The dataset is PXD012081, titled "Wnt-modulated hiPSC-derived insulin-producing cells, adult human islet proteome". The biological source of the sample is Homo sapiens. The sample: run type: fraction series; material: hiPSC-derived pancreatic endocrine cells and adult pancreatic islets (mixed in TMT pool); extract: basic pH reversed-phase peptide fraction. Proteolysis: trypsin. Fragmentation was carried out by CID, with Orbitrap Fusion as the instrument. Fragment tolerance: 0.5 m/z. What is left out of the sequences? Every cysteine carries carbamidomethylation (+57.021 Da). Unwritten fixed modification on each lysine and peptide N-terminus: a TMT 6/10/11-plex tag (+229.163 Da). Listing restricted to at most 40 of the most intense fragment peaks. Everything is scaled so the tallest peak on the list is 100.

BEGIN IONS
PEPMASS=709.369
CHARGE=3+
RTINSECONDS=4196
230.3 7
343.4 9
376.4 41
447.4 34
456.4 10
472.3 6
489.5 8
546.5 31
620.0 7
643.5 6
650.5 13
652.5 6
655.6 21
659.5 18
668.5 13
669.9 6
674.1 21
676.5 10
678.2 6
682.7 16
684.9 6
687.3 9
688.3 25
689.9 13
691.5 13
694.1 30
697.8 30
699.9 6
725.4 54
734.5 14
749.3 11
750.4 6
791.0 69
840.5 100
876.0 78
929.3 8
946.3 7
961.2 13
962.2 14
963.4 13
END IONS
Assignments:
y1: 376.4
y2: 447.4
y3: 546.5
y4: 659.5
b8^2: 620.0
b9^2: 655.6
b11^2: 734.5
b12^2: 791.0
b13^2: 840.5
b10-H2O^2: 689.9
b11-H2O^2: 725.4
Best match: M[Oxidation]QTEEVCDASAIVAK
Estimated probability: 90%
Backbone bonds with an ion: 6 of 14; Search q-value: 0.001; Source protein: DENN domain-containing protein 4C (DENND4C, Q5VZ89); Organism: Homo sapiens; Measured neutral mass: 2125.085 Da